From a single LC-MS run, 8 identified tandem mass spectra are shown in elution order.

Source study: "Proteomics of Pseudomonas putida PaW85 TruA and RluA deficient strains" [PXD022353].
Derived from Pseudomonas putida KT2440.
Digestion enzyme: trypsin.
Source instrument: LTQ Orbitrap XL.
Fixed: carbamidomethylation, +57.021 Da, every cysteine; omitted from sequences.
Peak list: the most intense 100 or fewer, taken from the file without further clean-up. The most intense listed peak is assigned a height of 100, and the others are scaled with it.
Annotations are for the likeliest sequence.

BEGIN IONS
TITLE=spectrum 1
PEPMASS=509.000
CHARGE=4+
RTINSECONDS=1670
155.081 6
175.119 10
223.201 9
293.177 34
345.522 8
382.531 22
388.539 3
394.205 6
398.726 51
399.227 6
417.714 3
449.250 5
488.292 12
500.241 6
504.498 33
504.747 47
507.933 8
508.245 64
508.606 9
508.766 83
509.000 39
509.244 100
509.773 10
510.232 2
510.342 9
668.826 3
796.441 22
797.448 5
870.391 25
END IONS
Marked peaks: 175.119 y1 +R, 488.292 y4 +GQK, 293.177 y5 2+ +P, 796.441 y8 +PGG, 398.726 y8 2+, 449.250 y9 2+ +T, 345.522 y10 3+ +H, 388.539 y11 3+ +E, 870.391 b9, 394.205 b4-NH3, 504.498 p-H2O 4+, 504.747 p-NH3 4+, 509.000 p 4+, 155.081 int. GP, 399.227 y8 2+ isotope, 797.448 y8 isotope
Putative peptide: KGPQTGEGDEHTPGGPGQKR
Certainty: strong, 90%
Protein match: Ubiquinol oxidase subunit I, cyanide insensitive (cioA, Q88E17)

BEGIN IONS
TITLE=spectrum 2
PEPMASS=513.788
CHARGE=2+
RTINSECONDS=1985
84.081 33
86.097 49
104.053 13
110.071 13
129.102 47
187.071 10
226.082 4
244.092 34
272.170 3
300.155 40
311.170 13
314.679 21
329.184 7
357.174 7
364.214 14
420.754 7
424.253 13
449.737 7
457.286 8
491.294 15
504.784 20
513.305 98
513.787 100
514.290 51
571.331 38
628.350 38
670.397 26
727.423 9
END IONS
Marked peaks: 272.170 y2 +PR, 457.286 y4 +GK, 571.331 y5 +N, 670.397 y6 +V, 244.092 b2 +EN, 357.174 b3 +I, 226.082 b2-H2O, 329.184 a3, 504.784 p-H2O 2+, 513.787 p 2+, 84.081 imm K-NH3, 86.097 imm L/I, 514.290 p 2+ isotope
Putative peptide: ENIVNGKPR
Certainty: very strong, 99%
Protein match: Polyribonucleotide nucleotidyltransferase (pnp, Q88DW0)

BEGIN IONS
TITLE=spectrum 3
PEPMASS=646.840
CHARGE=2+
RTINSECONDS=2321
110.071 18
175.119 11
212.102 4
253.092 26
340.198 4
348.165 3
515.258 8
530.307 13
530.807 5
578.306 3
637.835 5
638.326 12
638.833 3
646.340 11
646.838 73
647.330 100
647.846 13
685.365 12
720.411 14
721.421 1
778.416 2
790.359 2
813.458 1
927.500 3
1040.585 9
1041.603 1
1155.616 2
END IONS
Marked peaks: 175.119 y1 +R, 515.258 y4 +PQD, 685.365 y6 +GL, 813.458 y7 +K, 927.500 y8 +N, 1040.585 y9 +L, 1155.616 y10 +D, 578.306 y10 2+, 253.092 b2 +HD, 778.416 b7, 348.165 b3-H2O, 637.835 p-H2O 2+, 638.326 p-NH3 2+, 646.838 p 2+, 110.071 imm H, 638.833 p-NH3 2+ isotope
Putative peptide: HDLNKGLPQDR
Certainty: very strong, 99%
Protein match: Sulfate adenylyltransferase subunit 1 (cysNC, Q88NA8)

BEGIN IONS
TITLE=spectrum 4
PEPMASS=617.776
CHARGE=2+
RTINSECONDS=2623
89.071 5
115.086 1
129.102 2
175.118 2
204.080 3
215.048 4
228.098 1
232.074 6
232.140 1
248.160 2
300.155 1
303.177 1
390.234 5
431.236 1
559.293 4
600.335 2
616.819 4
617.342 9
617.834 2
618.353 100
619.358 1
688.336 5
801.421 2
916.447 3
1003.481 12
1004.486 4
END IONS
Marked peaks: 175.118 y1 +R, 232.140 y2 +G, 303.177 y3 +A, 431.236 y4 +Q, 559.293 y5 +Q, 688.336 y6 +E, 801.421 y7 +L, 916.447 y8 +D, 1003.481 y9 +S, 232.074 b2 +AC, 204.080 a2, 1004.486 y9 isotope
Putative peptide: ACSDLEQQAGR
Certainty: very strong, 99%
Protein match: Methyl-accepting chemotaxis protein McpG (mcpG, Q88N45)

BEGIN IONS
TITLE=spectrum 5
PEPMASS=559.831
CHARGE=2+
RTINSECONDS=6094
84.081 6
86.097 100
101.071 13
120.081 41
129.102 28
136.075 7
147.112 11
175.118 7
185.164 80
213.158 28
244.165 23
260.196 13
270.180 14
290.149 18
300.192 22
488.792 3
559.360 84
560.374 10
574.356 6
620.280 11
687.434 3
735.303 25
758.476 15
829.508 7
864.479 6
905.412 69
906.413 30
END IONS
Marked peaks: 147.112 y1 +K, 574.356 y5, 687.434 y6 +I, 758.476 y7 +A, 829.508 y8 +A, 488.792 y9 2+ +F, 290.149 b3 +AAF, 129.102 y1-H2O, 84.081 imm K-NH3, 86.097 imm L/I, 120.081 imm F
Putative peptide: AAFAAIVEKAK
Certainty: very strong, 99%
Protein match: Large ribosomal subunit protein bL20 (rplT, Q88K24)
Likely interfering peptide: IVGIDADVCR (2+), giving 175.118 y1, 213.158 b2, 270.180 b3, 620.280 y5, 735.303 y6, 905.412 y8

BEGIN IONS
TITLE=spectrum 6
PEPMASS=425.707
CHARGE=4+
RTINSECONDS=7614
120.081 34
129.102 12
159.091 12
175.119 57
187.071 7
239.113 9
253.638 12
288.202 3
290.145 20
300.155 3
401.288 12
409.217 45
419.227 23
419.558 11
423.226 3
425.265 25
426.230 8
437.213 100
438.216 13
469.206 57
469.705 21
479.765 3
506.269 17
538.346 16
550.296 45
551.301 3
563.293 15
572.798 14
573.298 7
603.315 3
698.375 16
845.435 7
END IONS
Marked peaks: 175.119 y1 +R, 409.217 y3 +SF, 506.269 y4 +P, 253.638 y4 2+, 563.293 y5 +G, 239.113 b2 +TH, 469.206 b7 2+, 120.081 imm F, 159.091 imm W, 469.705 b7 2+ isotope
Putative peptide: THNFHWNVTGPSFR
Certainty: strong, 90%
Protein match: DNA-binding stress protein (dps, Q88NJ7)
Likely interfering peptide: KADLFCHLLR (3+), giving 288.202 y2, 401.288 y3, 538.346 y4, 698.375 y5, 845.435 y6

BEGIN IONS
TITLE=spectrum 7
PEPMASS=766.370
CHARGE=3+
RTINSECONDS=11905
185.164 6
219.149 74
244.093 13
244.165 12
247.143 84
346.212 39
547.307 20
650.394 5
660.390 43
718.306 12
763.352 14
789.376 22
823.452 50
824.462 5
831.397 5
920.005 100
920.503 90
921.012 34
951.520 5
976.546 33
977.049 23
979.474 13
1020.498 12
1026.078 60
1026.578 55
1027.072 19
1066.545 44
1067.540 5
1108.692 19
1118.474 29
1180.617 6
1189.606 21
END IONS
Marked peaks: 547.307 y5, 660.390 y6 +L, 823.452 y7 +Y, 951.520 y8 +Q, 1066.545 y9 +D, 718.306 b6, 831.397 b7 +L, 1118.474 b10 +DGD, 824.462 y7 isotope, 1067.540 y9 isotope
Putative peptide: SDCQKVLDGDLDQYLEASLK
Certainty: strong, 90%
Protein match: Peptide chain release factor 2 (prfB, A0A140FW22)

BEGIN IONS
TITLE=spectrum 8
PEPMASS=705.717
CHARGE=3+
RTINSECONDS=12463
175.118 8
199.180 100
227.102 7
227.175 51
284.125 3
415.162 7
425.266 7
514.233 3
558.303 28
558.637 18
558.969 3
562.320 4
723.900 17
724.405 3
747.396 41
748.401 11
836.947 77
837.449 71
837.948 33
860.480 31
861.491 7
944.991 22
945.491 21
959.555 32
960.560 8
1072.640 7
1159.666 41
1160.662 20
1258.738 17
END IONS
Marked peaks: 175.118 y1 +R, 425.266 y3 +HI, 562.320 y4 +H, 747.396 y6 +GQ, 860.480 y7 +L, 959.555 y8 +V, 1072.640 y9 +I, 1159.666 y10 +S, 1258.738 y11 +V, 723.900 y13 2+ +GM, 836.947 y15 2+ +PE, 944.991 y17 2+ +TD, 227.175 b2 +LL, 199.180 a2, 227.102 int. PE, 284.125 int. PEG, 415.162 int. PEGM, 514.233 int. PEGMV, 724.405 y13 2+ isotope, 748.401 y6 isotope, 837.449 y15 2+ isotope, 837.948 y15 2+ 2nd isotope, 861.491 y7 isotope, 945.491 y17 2+ isotope, 960.560 y8 isotope, 1160.662 y10 isotope
Putative peptide: LLTDPEGMVSIVLGQHHIR
Certainty: very strong, 99%
Protein match: Beta sliding clamp (dnaN, P0A120)